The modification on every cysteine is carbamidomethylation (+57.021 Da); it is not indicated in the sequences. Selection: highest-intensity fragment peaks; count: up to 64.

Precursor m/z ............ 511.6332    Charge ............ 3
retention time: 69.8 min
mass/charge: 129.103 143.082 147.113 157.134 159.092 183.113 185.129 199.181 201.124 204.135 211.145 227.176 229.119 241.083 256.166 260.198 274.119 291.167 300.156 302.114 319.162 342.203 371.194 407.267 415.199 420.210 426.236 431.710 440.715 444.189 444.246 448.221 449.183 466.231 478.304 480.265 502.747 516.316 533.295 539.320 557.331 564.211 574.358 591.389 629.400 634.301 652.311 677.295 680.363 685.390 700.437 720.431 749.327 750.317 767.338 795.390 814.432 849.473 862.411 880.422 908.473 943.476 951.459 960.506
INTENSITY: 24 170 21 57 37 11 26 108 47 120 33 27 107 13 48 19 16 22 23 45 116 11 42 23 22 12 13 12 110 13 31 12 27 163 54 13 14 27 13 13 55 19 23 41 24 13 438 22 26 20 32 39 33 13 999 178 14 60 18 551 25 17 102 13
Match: EHKLPEVALDLLR
Confidence in the match: high
Mods: none | Elemental formula: C69H117N19O20 | Precursor error: +3.6 ppm | Matched intensity: 2% | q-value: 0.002 | Organism: Cricetulus griseus | Neutral mass: 1531.878 Da | Residues whose order the peaks leave open: E1-V7, D10-R13
Assigned peaks: {"y6-NH3²⁺": 342.203, "y4": 516.316, "y5": 629.400, "y6": 700.437}
Likely co-fragmented peptide: KVESLQEEIAFLK (3+, m/z 511.96): y1 147.113, y2 260.198, y3 407.267, b4 444.246, y4 478.304, b5 557.331, y5 591.389, b6 685.390, y6 720.431, b7 814.432, y7 849.473, b8 943.476

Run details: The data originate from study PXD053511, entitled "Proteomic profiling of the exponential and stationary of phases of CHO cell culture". The origin of the sample is Cricetulus griseus. The sample: strain: CHO-K1GS (non-antibody producing); material: cell pellet; medium: CD FortiCHO with 4 mM L-glutamine; treatment: cycloheximide before harvest; dose: 100 µg/ml for 5 min; time: 96 h (exponential phase). Proteolysis: trypsin. Fragmentation: HCD; instrument: Orbitrap Eclipse.